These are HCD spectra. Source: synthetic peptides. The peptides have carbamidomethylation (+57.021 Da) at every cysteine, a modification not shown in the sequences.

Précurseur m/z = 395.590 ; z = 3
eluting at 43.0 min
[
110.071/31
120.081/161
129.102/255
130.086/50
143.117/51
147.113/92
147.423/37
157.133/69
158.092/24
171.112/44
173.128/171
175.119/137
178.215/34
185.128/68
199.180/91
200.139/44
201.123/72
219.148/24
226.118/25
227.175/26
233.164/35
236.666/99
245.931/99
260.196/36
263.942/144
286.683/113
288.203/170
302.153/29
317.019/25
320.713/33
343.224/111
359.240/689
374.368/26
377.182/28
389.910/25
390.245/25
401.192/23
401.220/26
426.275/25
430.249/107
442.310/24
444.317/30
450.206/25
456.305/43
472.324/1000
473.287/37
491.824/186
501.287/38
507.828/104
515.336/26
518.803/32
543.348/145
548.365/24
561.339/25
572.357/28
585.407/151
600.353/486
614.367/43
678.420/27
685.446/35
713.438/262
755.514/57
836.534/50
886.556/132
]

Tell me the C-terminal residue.
Arginine, i.e. R.

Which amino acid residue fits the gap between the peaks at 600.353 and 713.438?
The gap equals 113.085 and corresponds to leucine or isoleucine (L/I), which has a residue mass of 113.084.

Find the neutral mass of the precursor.
Taking the proton mass 1.00728 off the m/z and then multiplying by 3 gives 1183.748 Da.

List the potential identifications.
- VAKMGLILAIR (99%)

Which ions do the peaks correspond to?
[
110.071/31 ?
120.081/161 ?
129.102/255 ?
130.086/50 ?
143.117/51 a2
147.113/92 ?
147.423/37 ?
157.133/69 int LA-CO
158.092/24 y1-NH3
171.112/44 b2
173.128/171 ?
175.119/137 y1
178.215/34 ?
185.128/68 int LA
199.180/91 int LI-CO
200.139/44 int AK
201.123/72 ?
219.148/24 ?
226.118/25 ?
227.175/26 int LI
233.164/35 ?
236.666/99 y4^2
245.931/99 ?
260.196/36 ?
263.942/144 ?
286.683/113 ?
288.203/170 y2
302.153/29 int MGL
317.019/25 ?
320.713/33 ?
343.224/111 ?
359.240/689 y3
374.368/26 ?
377.182/28 ?
389.910/25 precursor-NH3^3
390.245/25 precursor-NH3^3 13C
401.192/23 ?
401.220/26 ?
426.275/25 ?
430.249/107 b4
442.310/24 ?
444.317/30 ?
450.206/25 ?
456.305/43 ?
472.324/1000 y4
473.287/37 ?
491.824/186 ?
501.287/38 ?
507.828/104 y9^2
515.336/26 ?
518.803/32 ?
543.348/145 y10^2
548.365/24 ?
561.339/25 ?
572.357/28 a6
585.407/151 y5
600.353/486 b6
614.367/43 ?
678.420/27 ?
685.446/35 a7
713.438/262 b7
755.514/57 y7
836.534/50 ?
886.556/132 y8
]